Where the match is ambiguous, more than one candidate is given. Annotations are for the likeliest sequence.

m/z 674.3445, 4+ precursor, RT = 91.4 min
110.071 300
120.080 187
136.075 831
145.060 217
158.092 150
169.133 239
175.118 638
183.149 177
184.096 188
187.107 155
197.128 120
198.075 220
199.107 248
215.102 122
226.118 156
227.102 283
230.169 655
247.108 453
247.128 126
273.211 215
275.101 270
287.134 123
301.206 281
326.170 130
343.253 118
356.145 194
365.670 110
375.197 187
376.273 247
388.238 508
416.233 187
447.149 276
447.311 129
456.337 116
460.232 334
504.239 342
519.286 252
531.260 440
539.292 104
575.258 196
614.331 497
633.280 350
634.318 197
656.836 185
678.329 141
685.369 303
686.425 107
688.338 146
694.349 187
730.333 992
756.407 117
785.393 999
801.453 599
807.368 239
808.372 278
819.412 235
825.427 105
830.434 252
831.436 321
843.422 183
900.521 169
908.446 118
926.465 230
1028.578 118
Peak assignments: y1-NH3 = 158.092 | y1 = 175.118 | cleaved tag = 230.169 | a1 = 273.211 | y2-NH3 = 287.134 | b1 = 301.206 | int. DPI = 326.170 | int. PEE = 356.145 | y6++ = 365.670 | y3 = 375.197 | b2 = 388.238 | y4 = 504.239 | b4 = 614.331 | y5 = 633.280 | b11++ = 656.836 | b5 = 685.369 | int. PRDPID = 694.349 | y6 = 730.333 | b6 = 756.407 | b14++ = 819.412 | b7-H2O = 825.427 | y7 = 843.422 | b16++ = 926.465
Ranked matches:
1. (tmt)-ASPEAASTPRDPIDVDLPEEAER | probable
Mods: a TMT 6/10/11-plex tag on the N-terminus; Theoretical neutral mass: 2693.3347 Da; Intensity explained: 40%; Cleavages seen: 13 of 22; Order not shown by the fragments: P3-E4, S7-D11, P12-D14, V15-D16, A21-E22

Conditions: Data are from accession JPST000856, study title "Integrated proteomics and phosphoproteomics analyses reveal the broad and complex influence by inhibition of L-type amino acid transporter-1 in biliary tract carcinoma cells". The sample was prepared from Homo sapiens. Cells treated with JPH203 for 1 day; proteins digested, TMT-labelled, phosphopeptides enriched by immobilized metal affinity chromatography (IMAC) or whole proteome analysed; fractionated; LC-MS/MS on Q Exactive with MS2-based TMT quantitation. Conditions of this sample: strain: KKU-100; material: biliary tract cancer cells; extract: whole proteome. Enzymatic digestion was performed using trypsin. Acquisition was done on Q Exactive.